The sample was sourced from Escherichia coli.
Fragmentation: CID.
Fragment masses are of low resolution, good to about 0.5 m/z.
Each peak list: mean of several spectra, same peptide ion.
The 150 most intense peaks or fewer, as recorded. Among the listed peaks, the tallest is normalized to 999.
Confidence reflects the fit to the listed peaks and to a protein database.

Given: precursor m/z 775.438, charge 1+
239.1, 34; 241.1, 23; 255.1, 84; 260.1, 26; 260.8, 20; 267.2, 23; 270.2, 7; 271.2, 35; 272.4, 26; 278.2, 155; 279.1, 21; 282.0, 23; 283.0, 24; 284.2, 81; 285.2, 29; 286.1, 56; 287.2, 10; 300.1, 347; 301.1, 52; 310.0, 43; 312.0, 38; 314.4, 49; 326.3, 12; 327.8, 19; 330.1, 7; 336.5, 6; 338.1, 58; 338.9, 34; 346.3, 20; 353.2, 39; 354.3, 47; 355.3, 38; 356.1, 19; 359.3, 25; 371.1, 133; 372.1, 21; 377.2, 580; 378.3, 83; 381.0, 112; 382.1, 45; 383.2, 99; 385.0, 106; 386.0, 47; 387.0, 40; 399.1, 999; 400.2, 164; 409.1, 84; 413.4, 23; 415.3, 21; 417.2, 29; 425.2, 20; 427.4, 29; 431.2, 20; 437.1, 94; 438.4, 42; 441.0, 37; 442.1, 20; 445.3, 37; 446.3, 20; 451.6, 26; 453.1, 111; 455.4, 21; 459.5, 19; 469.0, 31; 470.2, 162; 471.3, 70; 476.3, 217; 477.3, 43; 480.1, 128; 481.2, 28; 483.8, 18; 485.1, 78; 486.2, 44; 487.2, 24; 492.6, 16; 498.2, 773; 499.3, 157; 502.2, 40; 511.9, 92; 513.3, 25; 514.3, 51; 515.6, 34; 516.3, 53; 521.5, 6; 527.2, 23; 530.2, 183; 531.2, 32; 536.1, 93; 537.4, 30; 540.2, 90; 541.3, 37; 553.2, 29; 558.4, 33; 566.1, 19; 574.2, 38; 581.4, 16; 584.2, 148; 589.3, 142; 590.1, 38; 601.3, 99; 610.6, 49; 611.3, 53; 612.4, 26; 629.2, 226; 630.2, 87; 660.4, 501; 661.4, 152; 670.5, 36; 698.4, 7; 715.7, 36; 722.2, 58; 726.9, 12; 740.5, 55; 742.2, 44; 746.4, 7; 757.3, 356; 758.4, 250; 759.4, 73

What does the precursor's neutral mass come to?
774.431 Da, the result of (m/z minus 1.00728) times 1.

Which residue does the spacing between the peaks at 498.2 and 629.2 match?
Observed difference: 131.0. Matching residue: methionine (M). Residue mass: 131.0.

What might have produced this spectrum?
DALVVMK (confident, 99%)

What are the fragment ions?
y2 = 278.2 | y3 = 377.2 | y4 = 476.3 | y5 = 589.3 | y6 = 660.4 | b3 = 300.1 | b4 = 399.1 | b5 = 498.2 | b6 = 629.2 | a4 = 371.1 | a5 = 470.2 | a6 = 601.3 | prec-H2O = 757.3 | y3 13C = 378.3 | b4 13C = 400.2 | y4 13C = 477.3 | b5 13C = 499.3 | b6 13C = 630.2 | y6 13C = 661.4

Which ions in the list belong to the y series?
y2, y3, y4, y5 and y6.